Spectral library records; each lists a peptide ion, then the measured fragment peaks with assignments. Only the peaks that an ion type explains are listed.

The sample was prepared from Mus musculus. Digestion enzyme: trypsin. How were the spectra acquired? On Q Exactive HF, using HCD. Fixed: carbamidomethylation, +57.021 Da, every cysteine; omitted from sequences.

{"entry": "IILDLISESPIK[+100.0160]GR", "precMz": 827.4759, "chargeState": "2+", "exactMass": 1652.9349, "peak_mz": [102.055,158.092,175.119,199.180,227.176,232.141,342.203,427.291,455.287,540.376,568.370,670.394,757.424,886.464,973.495,1086.579,1314.685], "i": [30,11,45,100,89,46,80,13,75,10,23,34,41,21,78,29,12], "assignment": ["E immonium","y1-NH3","y1","a2","b2","y2","int(ILD)","a4","b4","a5","b5","y5","y6","y7","y8","y9","y11"]}
Certainty: 90%
Not ruled out: IILDLISESIPK[+100.0160]GR, 10%